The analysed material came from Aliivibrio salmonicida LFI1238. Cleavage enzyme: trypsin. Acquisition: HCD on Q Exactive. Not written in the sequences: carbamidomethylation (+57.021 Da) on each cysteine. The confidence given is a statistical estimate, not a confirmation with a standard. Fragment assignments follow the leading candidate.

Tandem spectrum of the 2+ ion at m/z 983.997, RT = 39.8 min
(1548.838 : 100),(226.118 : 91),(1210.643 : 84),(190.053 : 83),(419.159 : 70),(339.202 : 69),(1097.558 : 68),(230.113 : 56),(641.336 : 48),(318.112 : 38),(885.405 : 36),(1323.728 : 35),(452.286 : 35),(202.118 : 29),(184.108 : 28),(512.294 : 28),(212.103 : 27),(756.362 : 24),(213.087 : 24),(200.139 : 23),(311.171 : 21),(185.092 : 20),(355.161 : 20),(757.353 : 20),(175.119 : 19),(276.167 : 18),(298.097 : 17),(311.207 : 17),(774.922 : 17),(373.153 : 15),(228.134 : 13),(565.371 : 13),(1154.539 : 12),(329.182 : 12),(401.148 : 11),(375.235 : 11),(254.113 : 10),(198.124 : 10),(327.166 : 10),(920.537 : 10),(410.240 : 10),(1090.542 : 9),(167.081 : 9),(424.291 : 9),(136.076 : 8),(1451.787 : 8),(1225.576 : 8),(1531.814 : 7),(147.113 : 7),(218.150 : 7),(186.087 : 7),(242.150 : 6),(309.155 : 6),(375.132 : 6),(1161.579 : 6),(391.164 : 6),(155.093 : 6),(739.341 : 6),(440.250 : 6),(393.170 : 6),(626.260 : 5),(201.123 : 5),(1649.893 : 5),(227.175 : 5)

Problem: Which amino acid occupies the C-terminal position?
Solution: The residue is arginine (R).

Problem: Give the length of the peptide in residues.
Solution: It has 16 residues.

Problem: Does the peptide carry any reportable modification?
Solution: Yes, it has acetylation on the N-terminus and oxidation on M1.

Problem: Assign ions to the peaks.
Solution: y1+ +R (175.119); y2+ +T (276.167); y3+ +V (375.235); y4+ +H (512.294); y5+ +E (641.336); y6+ +D (756.362); y7+ +E (885.405); y9+ +IV (1097.558); y10+ +L (1210.643); y11+ +I (1323.728); y12+ +Q (1451.787); y13+ +P (1548.838); y13++ (774.922); y14+ +T (1649.893); b1+ +[+42.0106]-M[+15.9949] (190.053); b2+ +Q (318.112); b3+ +T (419.159); b6+ +PQI (757.353); y13-NH3+ (1531.814); b2-CH4SO+ (254.113); b3-CH4SO+ (355.161); b3-H2O+ (401.148); b5-H2O+ (626.260); b6-H2O+ (739.341); a3+ (391.164); internal PQ-CO (198.124); internal VT (201.123); internal QT-CO (202.118); internal QT-H2O (212.103); internal PQ (226.118); internal IL (227.175); internal QT (230.113); internal QI (242.150); internal QTP-H2O (309.155); internal QTP (327.166); internal PQI (339.202); internal TPQI (440.250); internal PQIL (452.286); internal PQILI (565.371)

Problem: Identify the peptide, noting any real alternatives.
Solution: [+42.0106]-M[+15.9949]QTPQILIVEDEHVTR - high, 99%

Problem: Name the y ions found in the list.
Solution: y1, y2, y3, y4, y5, y6, y7, y9, y10, y11, y12, y13 and y14.

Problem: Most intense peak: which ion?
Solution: Assignment for m/z 1548.838: y13+, i.e. the last 13 residues (PQILIVEDEHVTR), charge 1+.

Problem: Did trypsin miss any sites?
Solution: No missed cleavages.

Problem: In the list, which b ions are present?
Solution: b1, b2, b3 and b6.